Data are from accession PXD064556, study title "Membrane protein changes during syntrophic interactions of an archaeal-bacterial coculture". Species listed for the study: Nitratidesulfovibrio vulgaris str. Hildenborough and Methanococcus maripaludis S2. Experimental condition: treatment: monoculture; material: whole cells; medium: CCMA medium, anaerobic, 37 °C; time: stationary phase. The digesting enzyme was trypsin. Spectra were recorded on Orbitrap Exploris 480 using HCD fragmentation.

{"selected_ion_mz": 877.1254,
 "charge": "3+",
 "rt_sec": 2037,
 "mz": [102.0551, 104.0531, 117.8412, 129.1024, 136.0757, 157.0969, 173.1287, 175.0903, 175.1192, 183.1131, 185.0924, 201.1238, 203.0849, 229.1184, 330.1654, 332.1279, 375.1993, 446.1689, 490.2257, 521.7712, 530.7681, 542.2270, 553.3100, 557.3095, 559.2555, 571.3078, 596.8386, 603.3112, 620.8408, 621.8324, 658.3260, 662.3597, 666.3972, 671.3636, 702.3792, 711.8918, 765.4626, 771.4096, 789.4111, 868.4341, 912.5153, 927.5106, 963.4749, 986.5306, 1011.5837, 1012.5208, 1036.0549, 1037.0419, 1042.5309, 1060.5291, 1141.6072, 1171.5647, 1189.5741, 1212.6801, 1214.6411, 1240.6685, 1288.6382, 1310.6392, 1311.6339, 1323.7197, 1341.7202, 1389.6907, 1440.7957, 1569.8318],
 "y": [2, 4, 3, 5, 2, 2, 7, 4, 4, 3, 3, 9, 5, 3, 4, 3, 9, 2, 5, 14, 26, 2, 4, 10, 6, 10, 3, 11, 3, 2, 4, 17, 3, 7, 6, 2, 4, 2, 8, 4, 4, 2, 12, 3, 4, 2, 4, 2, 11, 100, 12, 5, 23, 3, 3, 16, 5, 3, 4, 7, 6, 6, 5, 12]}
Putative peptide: MAENLVIRDVVTVEPSSSVLDAER - 99%
Formula: C111H189N31O40S; Monoisotopic mass: 2628.3429 Da; Explained intensity: 87%; Bonds covered: 20 of 23; Source protein: Inosine-5'-monophosphate dehydrogenase (guaB, Q6M0Y5); Organism: Methanococcus maripaludis; Precursor neutral mass: 2628.354 Da; Residues the ladder does not order: M1-A2, A22-E23
Annotated peaks:
102.0551	immonium E
104.0531	immonium M
157.0969	int PS-CO
173.1287	int VT-CO
175.0903	a2
175.1192	y1
183.1131	int VT-H2O
185.0924	int PS
201.1238	int VT
203.0849	b2
229.1184	int VE
330.1654	int TVE
332.1279	b3
375.1993	y3
446.1689	b4
490.2257	y4
521.7712	b9(2+)
530.7681	y10(2+)
542.2270	b5-NH3
559.2555	b5
571.3078	b10(2+)
603.3112	y5
620.8408	b11(2+)
658.3260	b6
662.3597	b12-H2O(2+)
671.3636	b12(2+)
702.3792	y6
711.8918	b13-H2O(2+)
771.4096	b7
789.4111	y7
927.5106	b8
963.4749	y9
986.5306	y18(2+)
1036.0549	y19(2+)
1042.5309	b9
1060.5291	y10
1141.6072	b10
1171.5647	y11-H2O
1189.5741	y11
1212.6801	a11
1240.6685	b11
1288.6382	y12
1323.7197	b12-H2O
1341.7202	b12
1389.6907	y13
1440.7957	b13
1569.8318	b14